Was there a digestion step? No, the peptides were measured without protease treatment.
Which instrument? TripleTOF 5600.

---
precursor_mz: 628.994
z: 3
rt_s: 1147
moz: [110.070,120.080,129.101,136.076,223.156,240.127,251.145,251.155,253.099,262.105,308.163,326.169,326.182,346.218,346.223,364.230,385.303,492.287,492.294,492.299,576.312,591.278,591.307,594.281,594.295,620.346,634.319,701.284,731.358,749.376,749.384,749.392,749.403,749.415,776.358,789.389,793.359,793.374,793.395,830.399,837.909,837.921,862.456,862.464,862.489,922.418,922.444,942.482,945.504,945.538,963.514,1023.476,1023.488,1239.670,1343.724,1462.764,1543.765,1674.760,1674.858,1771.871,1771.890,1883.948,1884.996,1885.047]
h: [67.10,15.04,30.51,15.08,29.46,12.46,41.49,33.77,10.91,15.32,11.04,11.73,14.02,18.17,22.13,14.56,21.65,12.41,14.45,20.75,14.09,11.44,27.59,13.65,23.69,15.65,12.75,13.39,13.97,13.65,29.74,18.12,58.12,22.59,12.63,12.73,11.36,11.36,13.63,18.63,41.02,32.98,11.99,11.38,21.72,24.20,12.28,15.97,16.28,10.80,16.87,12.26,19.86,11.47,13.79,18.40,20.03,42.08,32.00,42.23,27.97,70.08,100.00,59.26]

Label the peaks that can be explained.
y2 = 262.105, y5 = 594.295, y7 = 793.374, y8 = 922.418, y9 = 1023.476, b2 = 251.155, b3 = 364.230, b4 = 492.294, b5 = 620.346, b6 = 749.392, b7 = 862.489, b8 = 963.514, y7-NH3 = 776.358, b3-H2O = 346.223, b6-H2O = 731.358, b8-H2O = 945.504, a2 = 223.156, imm. H = 110.070, imm. F = 120.080

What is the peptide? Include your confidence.
HLLQQELTEAQKGFQD, probability 99%

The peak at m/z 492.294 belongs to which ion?
m/z: 492.294 | Ion: b4 | Description: the first 4 residues (HLLQ), charge 1+